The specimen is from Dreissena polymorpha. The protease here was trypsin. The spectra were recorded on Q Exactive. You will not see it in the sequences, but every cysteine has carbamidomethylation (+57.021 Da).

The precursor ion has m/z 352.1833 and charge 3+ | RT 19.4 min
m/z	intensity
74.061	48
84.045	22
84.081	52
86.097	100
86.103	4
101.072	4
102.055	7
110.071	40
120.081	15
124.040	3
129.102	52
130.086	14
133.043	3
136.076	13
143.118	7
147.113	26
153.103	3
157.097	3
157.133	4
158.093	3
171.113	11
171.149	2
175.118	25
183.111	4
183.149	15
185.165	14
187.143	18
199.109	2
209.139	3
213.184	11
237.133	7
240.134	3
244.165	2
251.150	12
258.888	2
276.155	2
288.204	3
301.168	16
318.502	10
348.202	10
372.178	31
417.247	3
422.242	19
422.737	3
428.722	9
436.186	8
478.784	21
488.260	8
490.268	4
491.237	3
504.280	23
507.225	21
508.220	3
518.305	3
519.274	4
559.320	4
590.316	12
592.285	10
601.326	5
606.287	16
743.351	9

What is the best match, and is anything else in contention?
TPLHVACEK, 99%

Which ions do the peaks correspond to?
147.113 is y_1, 74.061 is y_1^2, 276.155 is y_2, 436.186 is y_3, 507.225 is y_4, 606.287 is y_5, 743.351 is y_6, 372.178 is y_6^2, 428.722 is y_7^2, 318.502 is y_8^3, 199.109 is b_2, 129.102 is y_1-18, 130.086 is y_1-17, 171.113 is a_2, 209.139 is internal HV-28, 237.133 is internal HV, 251.150 is internal LH, 348.202 is internal PLH, 518.305 is internal PLHVA, 84.045 is immonium E-18, 84.081 is immonium K-17, 86.097 is immonium L/I, 102.055 is immonium E, 110.071 is immonium H, 133.043 is immonium C(cam)